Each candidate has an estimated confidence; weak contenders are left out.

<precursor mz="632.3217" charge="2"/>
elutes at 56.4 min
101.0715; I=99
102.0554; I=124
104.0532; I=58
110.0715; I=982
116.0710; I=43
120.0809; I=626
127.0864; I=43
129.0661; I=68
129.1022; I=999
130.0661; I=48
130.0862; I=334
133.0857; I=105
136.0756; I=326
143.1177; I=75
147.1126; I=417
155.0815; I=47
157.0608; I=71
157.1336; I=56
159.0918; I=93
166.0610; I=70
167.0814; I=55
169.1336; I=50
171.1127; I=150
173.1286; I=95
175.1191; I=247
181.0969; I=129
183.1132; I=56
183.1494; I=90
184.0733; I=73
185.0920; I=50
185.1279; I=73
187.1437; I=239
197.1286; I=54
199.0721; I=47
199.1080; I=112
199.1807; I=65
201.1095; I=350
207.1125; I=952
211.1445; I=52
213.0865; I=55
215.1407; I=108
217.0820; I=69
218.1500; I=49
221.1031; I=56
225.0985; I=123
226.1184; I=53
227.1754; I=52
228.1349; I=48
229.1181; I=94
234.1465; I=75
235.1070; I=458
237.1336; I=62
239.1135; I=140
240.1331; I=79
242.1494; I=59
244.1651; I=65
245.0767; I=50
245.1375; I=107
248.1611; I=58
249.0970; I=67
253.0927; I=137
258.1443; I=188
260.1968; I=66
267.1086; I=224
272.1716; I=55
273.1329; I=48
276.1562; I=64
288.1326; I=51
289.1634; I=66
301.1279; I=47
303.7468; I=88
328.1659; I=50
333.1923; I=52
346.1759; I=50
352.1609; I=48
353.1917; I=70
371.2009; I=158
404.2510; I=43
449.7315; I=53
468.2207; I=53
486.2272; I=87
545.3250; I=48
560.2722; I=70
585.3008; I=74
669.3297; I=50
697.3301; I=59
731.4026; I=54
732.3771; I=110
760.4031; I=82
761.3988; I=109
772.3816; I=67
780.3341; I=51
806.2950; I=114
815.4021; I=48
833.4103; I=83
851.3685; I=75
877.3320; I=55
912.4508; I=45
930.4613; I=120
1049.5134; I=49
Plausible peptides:
- SFVPTFVDHSK (99%)
Elemental formula: C59H86N14O17; Monoisotopic mass: 1262.6295 Da; Bonds covered: 9 of 10; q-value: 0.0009; Observed mass: 1262.629 Da
Fragment assignments: 110.0715 = Imm-H, 120.0809 = Imm-F, 129.1022 = y1-H2O, 130.0862 = y1-NH3, 147.1126 = y1, 207.1125 = a2, 234.1465 = y2, 235.1070 = b2, 328.1659 = int. PTF-H2O, 346.1759 = int. PTF, 352.1609 = int. VDH, 353.1917 = y3-H2O, 371.2009 = y3, 468.2207 = y4-H2O, 486.2272 = y4, 560.2722 = int. PTFVD, 585.3008 = y5, 697.3301 = int. PTFVDH, 732.3771 = y6, 760.4031 = b7-H2O, 815.4021 = y7-H2O, 833.4103 = y7, 912.4508 = y8-H2O, 930.4613 = y8

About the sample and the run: The origin of the sample is Drosophila melanogaster. The study asks how Drosophila Neuroligin 2 (DNlg2) controls F-actin assembly at the neuromuscular junction. Mass spectrometry was used to find DNlg2-interacting proteins. One experiment used GFP-Trap pull-down of EGFP-tagged DNlg2 against a GFP-only control. The other used GST pull-downs of the extracellular and intracellular DNlg2 fragments incubated with adult fly head lysate. The sample: extract: affinity pull-down. Proteins were proteolysed with trypsin. Instrument: Q Exactive; fragmentation: HCD.